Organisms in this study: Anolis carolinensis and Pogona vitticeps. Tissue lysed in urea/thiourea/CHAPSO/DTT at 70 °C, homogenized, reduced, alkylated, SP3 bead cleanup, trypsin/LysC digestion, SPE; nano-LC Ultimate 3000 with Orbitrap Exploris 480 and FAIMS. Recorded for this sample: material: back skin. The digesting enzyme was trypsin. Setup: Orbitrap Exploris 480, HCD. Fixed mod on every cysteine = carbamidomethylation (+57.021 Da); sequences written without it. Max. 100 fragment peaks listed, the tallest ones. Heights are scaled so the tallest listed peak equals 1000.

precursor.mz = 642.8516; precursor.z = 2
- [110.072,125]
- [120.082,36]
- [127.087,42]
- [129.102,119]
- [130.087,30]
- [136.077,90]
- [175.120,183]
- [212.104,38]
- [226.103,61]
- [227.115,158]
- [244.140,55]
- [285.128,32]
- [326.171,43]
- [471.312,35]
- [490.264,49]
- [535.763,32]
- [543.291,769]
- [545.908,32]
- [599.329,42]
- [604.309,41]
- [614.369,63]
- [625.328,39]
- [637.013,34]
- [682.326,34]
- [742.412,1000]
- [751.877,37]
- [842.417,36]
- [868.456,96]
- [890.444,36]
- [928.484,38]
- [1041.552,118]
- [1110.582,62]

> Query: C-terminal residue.
Arginine [R].

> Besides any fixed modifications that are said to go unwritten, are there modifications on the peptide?
Modifications to report: none.

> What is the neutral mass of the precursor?
That works out to 1283.689 Da: (m/z − 1.00728) × 2.

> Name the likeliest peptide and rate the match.
SRIADPVELER, 99%

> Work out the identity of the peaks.
| m/z | ion |
|---|---|
| 175.120 | y1+ |
| 227.115 | b2-NH3+ |
| 244.140 | b2+ |
| 326.171 | int. PVE |
| 543.291 | b5+ |
| 599.329 | y10++ |
| 742.412 | y6+ |
| 868.456 | b8+ |
| 928.484 | y8+ |
| 1041.552 | y9+ |
| 1110.582 | b10+ |